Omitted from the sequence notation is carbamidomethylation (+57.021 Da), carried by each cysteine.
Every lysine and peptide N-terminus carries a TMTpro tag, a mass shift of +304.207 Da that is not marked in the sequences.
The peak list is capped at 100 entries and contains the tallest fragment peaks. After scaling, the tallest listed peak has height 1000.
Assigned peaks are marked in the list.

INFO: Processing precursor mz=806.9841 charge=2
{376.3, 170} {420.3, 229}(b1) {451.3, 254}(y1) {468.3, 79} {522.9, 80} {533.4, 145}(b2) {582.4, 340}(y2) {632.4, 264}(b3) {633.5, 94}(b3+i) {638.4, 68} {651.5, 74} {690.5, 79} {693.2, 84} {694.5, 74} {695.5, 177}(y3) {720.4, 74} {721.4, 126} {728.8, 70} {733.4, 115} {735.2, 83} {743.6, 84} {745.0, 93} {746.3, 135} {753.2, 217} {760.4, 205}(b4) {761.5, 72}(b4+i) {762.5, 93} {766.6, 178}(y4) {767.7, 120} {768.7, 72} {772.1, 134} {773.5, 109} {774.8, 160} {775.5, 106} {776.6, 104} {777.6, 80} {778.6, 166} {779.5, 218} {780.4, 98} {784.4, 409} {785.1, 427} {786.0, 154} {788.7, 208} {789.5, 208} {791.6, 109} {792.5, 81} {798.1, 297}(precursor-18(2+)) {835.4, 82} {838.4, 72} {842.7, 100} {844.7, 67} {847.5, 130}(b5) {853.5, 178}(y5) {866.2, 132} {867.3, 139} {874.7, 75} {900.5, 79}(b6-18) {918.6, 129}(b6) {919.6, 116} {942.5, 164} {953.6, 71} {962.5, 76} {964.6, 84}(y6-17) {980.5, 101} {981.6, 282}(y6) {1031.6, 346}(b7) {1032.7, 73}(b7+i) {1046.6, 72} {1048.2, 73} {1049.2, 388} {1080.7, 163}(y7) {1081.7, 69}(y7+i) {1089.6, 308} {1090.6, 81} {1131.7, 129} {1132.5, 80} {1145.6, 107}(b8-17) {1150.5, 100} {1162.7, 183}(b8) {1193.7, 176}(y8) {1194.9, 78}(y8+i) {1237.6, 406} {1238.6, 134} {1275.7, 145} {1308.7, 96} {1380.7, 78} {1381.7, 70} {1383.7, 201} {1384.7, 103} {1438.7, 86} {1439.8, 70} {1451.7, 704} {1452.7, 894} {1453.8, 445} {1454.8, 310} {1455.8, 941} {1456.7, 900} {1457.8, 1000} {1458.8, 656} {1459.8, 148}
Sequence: DIVQSAIMK (confidence 0.99)
Modified residues: only the fixed ones
Elemental formula: C59[13C]14H127N13[15N]4O20S
Matched intensity: 23%
Bond coverage: 8 of 8
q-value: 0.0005
Organism: Homo sapiens
Measured neutral mass: 1611.954 Da

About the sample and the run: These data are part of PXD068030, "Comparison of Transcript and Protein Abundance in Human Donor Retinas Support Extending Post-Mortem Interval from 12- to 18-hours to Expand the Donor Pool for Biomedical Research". Sample from Homo sapiens. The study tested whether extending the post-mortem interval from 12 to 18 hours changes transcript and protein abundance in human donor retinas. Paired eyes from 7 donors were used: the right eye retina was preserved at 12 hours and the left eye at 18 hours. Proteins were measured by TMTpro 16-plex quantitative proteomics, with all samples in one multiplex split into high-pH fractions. The sample: material: retina (macular punch inferior to fovea); mixed in multiplex: post-mortem interval 12 h and 18 h, 7 donors; fraction: high pH fraction 30% acetonitrile. Proteins were cut into peptides with trypsin. Fragmentation by CID; spectra measured on Orbitrap Eclipse. Fragment tolerance: 0.5 m/z.